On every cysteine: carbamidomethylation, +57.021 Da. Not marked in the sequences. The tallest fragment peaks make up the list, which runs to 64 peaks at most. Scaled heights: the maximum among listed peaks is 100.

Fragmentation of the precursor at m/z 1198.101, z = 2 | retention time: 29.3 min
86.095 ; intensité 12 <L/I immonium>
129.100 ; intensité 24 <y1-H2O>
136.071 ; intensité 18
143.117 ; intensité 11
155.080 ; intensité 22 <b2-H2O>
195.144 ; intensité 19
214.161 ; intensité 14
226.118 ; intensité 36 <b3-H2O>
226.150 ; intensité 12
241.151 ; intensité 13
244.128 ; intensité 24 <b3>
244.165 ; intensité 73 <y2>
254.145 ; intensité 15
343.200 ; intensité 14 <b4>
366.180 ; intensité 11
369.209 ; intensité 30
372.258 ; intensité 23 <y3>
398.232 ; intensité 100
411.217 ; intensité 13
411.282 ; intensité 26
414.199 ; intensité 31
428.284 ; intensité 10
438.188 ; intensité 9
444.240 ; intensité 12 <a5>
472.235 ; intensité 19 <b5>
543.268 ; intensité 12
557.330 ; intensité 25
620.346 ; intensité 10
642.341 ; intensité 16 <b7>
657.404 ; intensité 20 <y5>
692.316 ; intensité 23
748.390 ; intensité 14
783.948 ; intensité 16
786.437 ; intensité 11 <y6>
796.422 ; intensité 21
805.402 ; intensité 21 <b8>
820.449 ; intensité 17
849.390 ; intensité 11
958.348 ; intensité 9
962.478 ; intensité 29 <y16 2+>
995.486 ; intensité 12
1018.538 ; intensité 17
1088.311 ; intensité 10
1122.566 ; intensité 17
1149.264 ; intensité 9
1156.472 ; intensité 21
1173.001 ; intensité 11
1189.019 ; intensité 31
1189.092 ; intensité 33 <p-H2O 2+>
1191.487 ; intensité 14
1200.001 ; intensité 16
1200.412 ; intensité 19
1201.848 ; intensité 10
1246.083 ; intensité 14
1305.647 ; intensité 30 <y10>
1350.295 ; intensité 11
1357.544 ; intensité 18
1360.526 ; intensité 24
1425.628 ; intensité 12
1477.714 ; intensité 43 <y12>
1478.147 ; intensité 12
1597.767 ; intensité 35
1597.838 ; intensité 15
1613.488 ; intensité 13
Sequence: ATAVELGYLTAEQFDEWVKPK
Match probability: 0.99
Could also be: -
PTMs: none
Formula: C111H167N25O34
Theoretical neutral mass: 2394.2107 Da
Bond coverage: 11 of 20
Neutral mass: 2394.187 Da
Order not fixed by the main ion series: A1-A3, L6-G7, T10-A11, E12-D15, W17-V18, P20-K21

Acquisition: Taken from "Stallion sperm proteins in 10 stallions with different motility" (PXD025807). The specimen is from Equus caballus. Conditions of this sample: material: spermatozoa; method: reversed-phase UHPLC, positive ESI, Q-TOF, auto MS/MS, label-free. The digesting enzyme was trypsin. Precursors were fragmented using CID.